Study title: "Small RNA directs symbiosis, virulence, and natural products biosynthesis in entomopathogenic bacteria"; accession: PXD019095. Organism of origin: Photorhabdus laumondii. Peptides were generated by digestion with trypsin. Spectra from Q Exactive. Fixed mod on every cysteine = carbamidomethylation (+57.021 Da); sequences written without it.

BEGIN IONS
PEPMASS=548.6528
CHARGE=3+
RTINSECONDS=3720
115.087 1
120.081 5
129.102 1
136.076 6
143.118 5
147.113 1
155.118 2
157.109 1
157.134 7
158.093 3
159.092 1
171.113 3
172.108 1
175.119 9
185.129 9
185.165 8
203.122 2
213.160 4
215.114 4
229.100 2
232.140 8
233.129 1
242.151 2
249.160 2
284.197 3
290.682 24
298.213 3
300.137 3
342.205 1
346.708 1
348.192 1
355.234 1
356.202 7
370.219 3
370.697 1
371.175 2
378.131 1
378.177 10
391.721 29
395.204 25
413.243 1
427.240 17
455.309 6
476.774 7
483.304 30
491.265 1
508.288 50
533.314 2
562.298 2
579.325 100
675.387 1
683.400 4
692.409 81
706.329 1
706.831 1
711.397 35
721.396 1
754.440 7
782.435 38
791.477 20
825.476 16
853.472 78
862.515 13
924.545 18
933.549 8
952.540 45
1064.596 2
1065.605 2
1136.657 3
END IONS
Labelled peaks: 120.081 = b2-NH3 2+; 136.076 = imm(Y); 143.118 = internal AV-CO; 157.109 = y1-H2O; 157.134 = internal IA-CO; 158.093 = y1-NH3; 171.113 = internal AV; 175.119 = y1; 185.129 = internal IA; 185.165 = internal VI-CO; 213.160 = internal VI; 215.114 = y2-NH3; 229.100 = internal PM; 232.140 = y2; 242.151 = internal AAV; 284.197 = internal AVI; 290.682 = b5 2+; 298.213 = internal IAI; 300.137 = internal PMA; 346.708 = y6 2+; 348.192 = internal AIY; 355.234 = internal AAVI; 356.202 = b6 2+; 370.219 = b3; 371.175 = internal PMAA; 378.177 = y3-NH3; 391.721 = b7 2+; 395.204 = y3; 427.240 = b8 2+; 455.309 = a4; 476.774 = b9 2+; 483.304 = b4; 491.265 = y4-NH3; 508.288 = y4; 533.314 = b10 2+; 562.298 = y5-NH3; 579.325 = y5; 675.387 = y6-NH3; 683.400 = a6; 692.409 = y6; 711.397 = b6; 754.440 = a7; 782.435 = b7; 791.477 = y7; 825.476 = a8; 853.472 = b8; 862.515 = y8; 924.545 = a9; 933.549 = y9; 952.540 = b9; 1064.596 = y10; 1065.605 = y10 isotope; 1136.657 = b11
ID: RVNIPMAAVIAIYGR 99%
Modifications: none; Calculated mass: 1642.9341 Da; Precursor mass error: +1.5 ppm; Intensity explained: 97%; Backbone bonds with an ion: 12 of 14; Source protein: Stringent starvation protein B (sspB, A0A6L9JLH4); Location: 82-96; Observed mass: 1642.937 Da; Order taken from the database: R1-N3